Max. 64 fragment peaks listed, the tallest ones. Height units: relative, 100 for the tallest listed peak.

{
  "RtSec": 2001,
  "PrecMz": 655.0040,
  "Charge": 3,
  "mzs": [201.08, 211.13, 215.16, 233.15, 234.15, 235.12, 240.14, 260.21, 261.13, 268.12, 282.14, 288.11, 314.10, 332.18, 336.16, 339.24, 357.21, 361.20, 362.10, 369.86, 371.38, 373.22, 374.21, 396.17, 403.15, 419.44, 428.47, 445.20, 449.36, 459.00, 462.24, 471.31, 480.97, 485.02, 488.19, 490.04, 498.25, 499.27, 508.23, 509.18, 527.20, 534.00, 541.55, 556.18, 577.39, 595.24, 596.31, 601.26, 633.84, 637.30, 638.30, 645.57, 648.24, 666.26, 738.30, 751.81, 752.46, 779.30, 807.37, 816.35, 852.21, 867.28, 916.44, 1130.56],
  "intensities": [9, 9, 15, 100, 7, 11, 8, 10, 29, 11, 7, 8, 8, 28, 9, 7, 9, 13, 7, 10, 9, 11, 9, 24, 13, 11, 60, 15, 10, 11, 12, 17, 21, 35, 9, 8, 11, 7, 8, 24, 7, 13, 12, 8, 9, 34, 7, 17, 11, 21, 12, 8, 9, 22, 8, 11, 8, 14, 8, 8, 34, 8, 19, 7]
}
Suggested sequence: M(ox)IAESDVADVHIAPHTLK
How sure: 99%
Chemical formula: C85H139N23O28S
Calculated monoisotopic mass: 1961.9881 Da
Precursor error: +1.1 ppm
Bonds covered: 13 of 17
From protein: ATP-dependent protease PrkA (prkA, P39134)
Neutral mass: 1961.990 Da
Order not shown by the fragments: M1-I2, S5-V7, L17-K18
Ions assigned: a2 at 233.15; y2 at 260.21; b2 at 261.13; b3-H2O at 314.10; b3 or b6++ at 332.18; y9+++ at 339.24; y3 at 361.20; y4 at 498.25; y9++ at 508.23; y5 at 595.24; y5 iso1 at 596.31; y11++ at 601.26; y6 at 666.26; y14++ at 751.81; y7 at 779.30; y15-H2O++ at 807.37; y15++ at 816.35; b16++ or y16++ at 852.21; y8 at 916.44; y10 at 1130.56

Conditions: The sample is from Bacillus subtilis subsp. subtilis NCIB 3610 = ATCC 6051 = DSM 10. Conditions of this sample: strain: NCIB 3610; material: pellicle biofilm cells; time: 32 h. The digesting enzyme was trypsin. The spectra were recorded with HCD fragmentation. Fragment m/z values are accurate only to about 0.5.